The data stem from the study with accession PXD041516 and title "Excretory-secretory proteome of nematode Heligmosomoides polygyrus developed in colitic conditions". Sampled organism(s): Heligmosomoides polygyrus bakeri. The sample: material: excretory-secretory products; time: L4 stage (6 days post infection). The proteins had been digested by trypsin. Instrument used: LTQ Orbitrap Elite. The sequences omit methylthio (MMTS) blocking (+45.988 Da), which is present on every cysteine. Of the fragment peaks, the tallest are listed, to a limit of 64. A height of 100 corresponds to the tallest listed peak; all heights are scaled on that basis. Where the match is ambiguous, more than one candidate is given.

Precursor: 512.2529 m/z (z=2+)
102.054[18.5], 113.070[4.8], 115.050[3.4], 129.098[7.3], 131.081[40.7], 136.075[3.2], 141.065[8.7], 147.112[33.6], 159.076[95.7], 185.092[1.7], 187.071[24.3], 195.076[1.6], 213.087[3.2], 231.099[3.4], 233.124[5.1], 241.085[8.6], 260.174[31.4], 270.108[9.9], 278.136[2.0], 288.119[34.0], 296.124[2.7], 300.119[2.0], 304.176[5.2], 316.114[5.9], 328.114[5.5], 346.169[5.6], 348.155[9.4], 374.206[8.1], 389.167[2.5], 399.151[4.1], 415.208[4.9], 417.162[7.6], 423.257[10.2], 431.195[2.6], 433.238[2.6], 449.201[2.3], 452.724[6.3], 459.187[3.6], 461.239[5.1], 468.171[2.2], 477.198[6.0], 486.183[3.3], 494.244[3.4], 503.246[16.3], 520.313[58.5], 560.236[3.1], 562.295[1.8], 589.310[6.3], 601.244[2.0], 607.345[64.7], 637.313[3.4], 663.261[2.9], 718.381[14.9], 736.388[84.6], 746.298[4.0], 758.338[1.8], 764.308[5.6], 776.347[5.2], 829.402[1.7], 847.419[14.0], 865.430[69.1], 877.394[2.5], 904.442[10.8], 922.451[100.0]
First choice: TGEESPYIK
Estimated probability: 99%
Not ruled out: -
PTMs: none; Mass error: -0.8 ppm; Matched intensity: 85%; Bond coverage: 8 of 8; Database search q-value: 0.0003; Source protein: Inhibitor_I29 domain-containing protein (HPBE_LOCUS856, A0A183F3W3); Residues: 63-71; Order not fixed by the main ion series: none
What each peak is: 102.054 = E immonium | 131.081 = a_2 | 136.075 = Y immonium | 141.065 = b_2-H2O | 147.112 = y_1 | 159.076 = b_2 | 185.092 = internal SP | 187.071 = internal GE | 270.108 = b_3-H2O | 288.119 = b_3 | 304.176 = y_5²⁺ | 316.114 = internal GEE | 348.155 = internal SPY | 374.206 = internal PYI | 389.167 = a_4 | 399.151 = b_4-H2O | 417.162 = b_4 | 423.257 = y_3 | 452.724 = y_8-H2O²⁺ | 461.239 = internal SPYI | 477.198 = internal ESPY | 486.183 = b_5-H2O | 503.246 = p-H2O²⁺ | 520.313 = y_4 | 601.244 = b_6 | 607.345 = y_5 | 718.381 = y_6-H2O | 736.388 = y_6 | 746.298 = b_7-H2O | 764.308 = b_7 | 847.419 = y_7-H2O | 865.430 = y_7 | 877.394 = b_8 | 904.442 = y_8-H2O | 922.451 = y_8